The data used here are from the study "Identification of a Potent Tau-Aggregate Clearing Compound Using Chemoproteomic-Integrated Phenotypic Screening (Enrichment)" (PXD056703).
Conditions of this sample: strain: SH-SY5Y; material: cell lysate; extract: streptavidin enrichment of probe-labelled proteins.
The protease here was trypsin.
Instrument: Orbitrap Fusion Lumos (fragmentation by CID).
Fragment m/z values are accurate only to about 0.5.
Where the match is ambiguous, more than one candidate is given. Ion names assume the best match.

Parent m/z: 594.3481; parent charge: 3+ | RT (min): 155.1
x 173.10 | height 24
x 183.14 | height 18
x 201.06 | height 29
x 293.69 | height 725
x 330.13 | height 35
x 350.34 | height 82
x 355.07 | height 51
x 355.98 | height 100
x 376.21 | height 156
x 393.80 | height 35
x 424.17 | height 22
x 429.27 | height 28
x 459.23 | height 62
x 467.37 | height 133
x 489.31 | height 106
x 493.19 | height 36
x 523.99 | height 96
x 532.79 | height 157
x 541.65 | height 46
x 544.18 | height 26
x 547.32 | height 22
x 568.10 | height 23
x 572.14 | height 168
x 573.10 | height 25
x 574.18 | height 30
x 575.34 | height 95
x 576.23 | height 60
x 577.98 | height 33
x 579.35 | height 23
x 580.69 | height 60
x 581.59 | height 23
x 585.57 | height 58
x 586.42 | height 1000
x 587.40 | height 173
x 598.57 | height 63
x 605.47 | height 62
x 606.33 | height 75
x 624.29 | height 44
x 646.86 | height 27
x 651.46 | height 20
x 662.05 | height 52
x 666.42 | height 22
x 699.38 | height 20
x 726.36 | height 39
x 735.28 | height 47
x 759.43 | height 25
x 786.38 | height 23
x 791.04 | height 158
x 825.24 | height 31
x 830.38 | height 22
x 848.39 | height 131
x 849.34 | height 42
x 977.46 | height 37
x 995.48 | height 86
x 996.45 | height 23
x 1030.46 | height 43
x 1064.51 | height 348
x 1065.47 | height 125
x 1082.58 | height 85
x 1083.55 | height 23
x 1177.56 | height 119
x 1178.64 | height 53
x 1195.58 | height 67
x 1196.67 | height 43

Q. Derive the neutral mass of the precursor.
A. With 1.00728 as the proton mass, (m/z − 1.00728) × 3 = 1780.022 Da.

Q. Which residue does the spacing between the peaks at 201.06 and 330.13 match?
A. That is a gap of 129.07, so it matches glutamate (E) (residue mass 129.04).

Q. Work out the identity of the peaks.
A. 376.21 is y1, 489.31 is y2, 586.42 is y3, 293.69 is y3 2+, 699.38 is y4, 350.34 is y4 2+, 393.80 is y5 2+, 467.37 is y6 2+, 523.99 is y7 2+, 605.47 is y8 2+, 662.05 is y9 2+, 726.36 is y10 2+, 791.04 is y11 2+, 201.06 is b2, 330.13 is b3, 459.23 is b4, 572.14 is b5, 735.28 is b6, 848.39 is b7, 995.48 is b8, 1082.58 is b9, 1195.58 is b10, 646.86 is b11 2+, 183.14 is b2-H2O, 830.38 is b7-H2O, 977.46 is b8-H2O, 1064.51 is b9-H2O, 532.79 is b9-H2O 2+, 1177.56 is b10-H2O, 173.10 is a2, 573.10 is b5 isotope, 587.40 is y3 isotope, 849.34 is b7 isotope, 996.45 is b8 isotope, 1065.47 is b9-H2O isotope, 1083.55 is b9 isotope, 1178.64 is b10-H2O isotope, 1196.67 is b10 isotope

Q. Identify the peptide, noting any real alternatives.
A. SLEEIYLFSLPIK[+229.1629]
Chance of being right: 0.99
Close rivals: none found

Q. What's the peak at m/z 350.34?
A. The m/z 350.34 peak is y4 2+, meaning the last 4 residues (LPIK), charge 2+.

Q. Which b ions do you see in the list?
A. b2, b3, b4, b5, b6, b7, b8, b9, b10 and b11.

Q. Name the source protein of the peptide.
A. Small ribosomal subunit protein uS5 (RPS2, P15880), residues 77 to 89.